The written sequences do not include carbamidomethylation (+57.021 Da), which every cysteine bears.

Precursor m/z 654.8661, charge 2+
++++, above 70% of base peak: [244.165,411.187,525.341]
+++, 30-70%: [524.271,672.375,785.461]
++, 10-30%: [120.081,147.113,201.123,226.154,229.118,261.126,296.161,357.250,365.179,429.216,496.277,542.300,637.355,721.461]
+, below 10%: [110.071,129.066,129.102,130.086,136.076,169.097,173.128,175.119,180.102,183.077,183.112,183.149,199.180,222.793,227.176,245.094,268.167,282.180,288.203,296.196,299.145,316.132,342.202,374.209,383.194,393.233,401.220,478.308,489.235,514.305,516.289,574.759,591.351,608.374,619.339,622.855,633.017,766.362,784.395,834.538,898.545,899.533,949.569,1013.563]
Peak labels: y1+ +K 147.113; y2+ +P 244.165; y3+ +L 357.250; y5+ +PA 525.341; y6+ +M[Oxidation] 672.375; y7+ +L 785.461; y7++ 393.233; y8+ +I 898.545; y9+ +D 1013.563; b2+ +[Gln->pyro-Glu]-QA 183.077; b3+ +L 296.161; b4+ +D 411.187; b5+ +I 524.271; b6+ +L 637.355; b7+ +M[Oxidation] 784.395; y1-H2O+ 129.102; y1-NH3+ 130.086; y2-H2O+ 226.154; y6-CH4SO+ 608.374; y7-CH4SO+ 721.461; y9-CH4SO+ 949.569; b6-H2O+ 619.339; a3+ 268.167; a4+ 383.194; a5+ 496.277; int. PA 169.097; int. IL-CO 199.180; int. LD-CO 201.123; int. IL 227.176; int. LD 229.118; int. M[Oxidation]P 245.094; int. LM[Oxidation] 261.126; int. PAL 282.180; int. M[Oxidation]PA 316.132; int. LDI 342.202; int. ILM[Oxidation] 374.209; int. LM[Oxidation]PA 429.216; int. DILM[Oxidation] 489.235
Possible peptides:
#1 [Gln->pyro-Glu]-QALDILM[Oxidation]PALPK (prob. 99%)
PTMs: cyclisation to pyroglutamate on the N-terminus and oxidation on M7
Theoretical neutral mass: 1307.7159 Da
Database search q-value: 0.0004
Residues the ladder does not order: Q1-A2, P8-A9

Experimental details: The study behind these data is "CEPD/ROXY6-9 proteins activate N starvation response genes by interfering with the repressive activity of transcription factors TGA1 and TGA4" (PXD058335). Taxon: Arabidopsis thaliana. Experimental condition: strain: Col-0; material: root; treatment: biotin 150 µM, 1 h; extract: streptavidin pull-down of biotinylated proteins. The protease here was trypsin. The instrument was Q Exactive HF. Peaks come from MaxQuant's processed lists, in which most multiply charged fragments are given as 1+.